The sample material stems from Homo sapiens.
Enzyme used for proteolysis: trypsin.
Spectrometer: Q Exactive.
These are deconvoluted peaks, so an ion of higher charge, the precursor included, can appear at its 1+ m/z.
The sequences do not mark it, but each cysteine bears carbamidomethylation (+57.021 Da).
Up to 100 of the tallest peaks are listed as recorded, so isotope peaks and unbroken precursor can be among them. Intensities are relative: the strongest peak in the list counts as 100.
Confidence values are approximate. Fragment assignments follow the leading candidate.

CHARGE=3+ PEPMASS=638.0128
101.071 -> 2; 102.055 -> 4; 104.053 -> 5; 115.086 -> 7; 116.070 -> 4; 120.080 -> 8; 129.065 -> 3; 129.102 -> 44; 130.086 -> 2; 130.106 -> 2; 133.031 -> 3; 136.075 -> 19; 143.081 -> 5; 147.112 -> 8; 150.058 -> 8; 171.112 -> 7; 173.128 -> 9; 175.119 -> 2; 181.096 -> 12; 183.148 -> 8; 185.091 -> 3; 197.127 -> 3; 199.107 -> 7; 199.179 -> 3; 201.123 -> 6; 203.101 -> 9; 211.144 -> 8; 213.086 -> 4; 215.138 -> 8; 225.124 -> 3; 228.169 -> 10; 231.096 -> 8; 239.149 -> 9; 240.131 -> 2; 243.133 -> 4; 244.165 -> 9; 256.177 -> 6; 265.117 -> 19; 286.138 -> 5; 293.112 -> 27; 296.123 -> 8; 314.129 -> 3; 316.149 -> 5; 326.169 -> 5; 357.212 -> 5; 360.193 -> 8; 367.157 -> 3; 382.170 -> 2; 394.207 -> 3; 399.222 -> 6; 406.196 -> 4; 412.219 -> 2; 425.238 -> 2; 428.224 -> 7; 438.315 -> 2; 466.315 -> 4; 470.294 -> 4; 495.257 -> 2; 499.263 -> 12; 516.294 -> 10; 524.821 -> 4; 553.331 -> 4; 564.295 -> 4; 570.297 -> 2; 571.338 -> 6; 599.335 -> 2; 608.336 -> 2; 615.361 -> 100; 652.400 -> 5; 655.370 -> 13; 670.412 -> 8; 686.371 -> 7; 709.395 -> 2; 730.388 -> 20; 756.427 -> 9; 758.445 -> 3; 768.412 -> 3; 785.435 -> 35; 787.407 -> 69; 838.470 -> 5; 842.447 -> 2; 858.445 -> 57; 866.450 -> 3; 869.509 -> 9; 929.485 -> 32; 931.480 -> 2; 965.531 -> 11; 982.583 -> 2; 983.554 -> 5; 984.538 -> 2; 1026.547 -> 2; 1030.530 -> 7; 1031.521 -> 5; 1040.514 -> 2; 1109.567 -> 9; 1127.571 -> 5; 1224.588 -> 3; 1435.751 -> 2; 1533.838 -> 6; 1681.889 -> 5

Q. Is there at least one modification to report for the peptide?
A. Negative.

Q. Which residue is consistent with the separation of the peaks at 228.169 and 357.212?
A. The residue mass of glutamate (E) is 129.043, which matches the gap of 129.043.

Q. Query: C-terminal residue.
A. Methionine, symbol M.

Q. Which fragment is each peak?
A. 150.058 y(1); 360.193 y(3); 516.294 y(4); 615.361 y(5); 730.388 y(6); 787.407 y(7); 394.207 y(7)(2+); 858.445 y(8); 929.485 y(9); 1030.530 y(10); 1127.571 y(11); 564.295 y(11)(2+); 228.169 b(2); 357.212 b(3); 470.294 b(4); 571.338 b(5); 670.412 b(6); 785.435 b(7); 499.263 y(4)-17; 1109.567 y(11)-18; 1224.588 y(12)-18; 211.144 b(2)-17; 553.331 b(5)-18; 652.400 b(6)-18; 768.412 b(7)-17; 965.531 b(9)-18; 101.071 int. AG-28; 115.086 int. AA-28; 129.065 int. AG; 143.081 int. AA; 171.112 int. PT-28; 173.128 int. TV-28; 181.096 int. PT-18; 185.091 int. DP-28; 197.127 int. LT-18; 199.107 int. PT; 201.123 int. TV; 213.086 int. DP; 215.138 int. LT; 225.124 int. EL-18; 243.133 int. EL; 256.177 int. VR; 316.149 int. TVD; 428.224 int. GDVR; 466.315 int. VRPI; 102.055 immonium E; 104.053 immonium M

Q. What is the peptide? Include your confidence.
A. VKELTVDPTAAGDVRPIM (firm)